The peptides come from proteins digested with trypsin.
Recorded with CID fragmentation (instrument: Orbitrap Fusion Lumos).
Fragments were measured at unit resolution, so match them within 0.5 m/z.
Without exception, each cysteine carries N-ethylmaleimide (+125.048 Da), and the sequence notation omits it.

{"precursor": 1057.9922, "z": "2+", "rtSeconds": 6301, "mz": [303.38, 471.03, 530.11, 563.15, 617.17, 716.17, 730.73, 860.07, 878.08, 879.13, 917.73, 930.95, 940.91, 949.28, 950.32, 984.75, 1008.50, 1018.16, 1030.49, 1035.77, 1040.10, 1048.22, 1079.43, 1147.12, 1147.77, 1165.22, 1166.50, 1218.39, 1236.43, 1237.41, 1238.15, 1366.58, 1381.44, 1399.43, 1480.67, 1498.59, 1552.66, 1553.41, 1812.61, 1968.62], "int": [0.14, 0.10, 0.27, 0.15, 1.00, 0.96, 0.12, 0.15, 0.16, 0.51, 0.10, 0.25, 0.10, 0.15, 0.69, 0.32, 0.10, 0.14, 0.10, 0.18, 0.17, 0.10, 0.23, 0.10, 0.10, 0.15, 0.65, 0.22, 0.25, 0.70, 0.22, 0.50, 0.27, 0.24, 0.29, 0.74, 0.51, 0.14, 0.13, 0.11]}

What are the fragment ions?
530.11 y_4; 563.15 b_6; 617.17 y_5; 716.17 y_6; 860.07 b_8-H2O; 878.08 b_8; 879.13 y_7; 949.28 b_9; 950.32 y_8; 984.75 b_18²⁺; 1018.16 b_10-H2O; 1079.43 y_9; 1147.12 b_11-H2O; 1165.22 b_11; 1166.50 y_10; 1218.39 b_12-H2O; 1236.43 b_12; 1237.41 y_11; 1366.58 y_12; 1381.44 b_13-H2O; 1399.43 b_13; 1480.67 b_14-H2O; 1498.59 b_14; 1552.66 y_13; 1812.61 b_17; 1968.62 b_18

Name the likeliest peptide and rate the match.
GSGFDVWEASEAYVSNIRQ, near certain

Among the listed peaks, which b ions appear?
b6, b8, b9, b11, b12, b13, b14, b17 and b18.